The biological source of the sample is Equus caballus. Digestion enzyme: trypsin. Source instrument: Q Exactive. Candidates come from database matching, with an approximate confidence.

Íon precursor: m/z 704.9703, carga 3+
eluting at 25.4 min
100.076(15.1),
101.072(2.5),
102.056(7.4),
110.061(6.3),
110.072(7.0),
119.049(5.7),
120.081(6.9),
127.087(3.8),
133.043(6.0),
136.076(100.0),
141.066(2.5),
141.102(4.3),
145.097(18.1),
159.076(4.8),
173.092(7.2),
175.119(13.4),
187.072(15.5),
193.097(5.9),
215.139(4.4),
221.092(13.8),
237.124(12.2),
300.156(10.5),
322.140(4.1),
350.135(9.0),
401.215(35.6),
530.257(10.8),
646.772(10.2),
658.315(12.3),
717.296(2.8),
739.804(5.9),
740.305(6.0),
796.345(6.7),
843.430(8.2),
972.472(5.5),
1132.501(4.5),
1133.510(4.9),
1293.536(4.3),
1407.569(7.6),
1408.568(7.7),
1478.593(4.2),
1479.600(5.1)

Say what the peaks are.
175.119	y1
401.215	y3
530.257	y4
658.315	y5
843.430	y6
972.472	y7
1132.501	y8
646.772	y9 2+
1407.569	y10
1478.593	y11
739.804	y11 2+
796.345	y12 2+
173.092	b2
145.097	a2
159.076	internal GE-CO
187.072	internal GE
193.097	internal YG-CO
221.092	internal YG
300.156	internal GEL
322.140	internal TYG
350.135	internal YGE
101.072	imm(Q)
102.056	imm(E)
133.043	imm(C(cam))
136.076	imm(Y)
740.305	y11 2+ isotope
1133.510	y8 isotope
1408.568	y10 isotope
1479.600	y11 isotope

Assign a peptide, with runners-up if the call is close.
ATYGELADC[Carbamidomethyl]C[Carbamidomethyl]EK[Carbamidomethyl]QEPER, 85%

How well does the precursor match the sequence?
Calculated m/z: 704.9702; error: +0.1 ppm.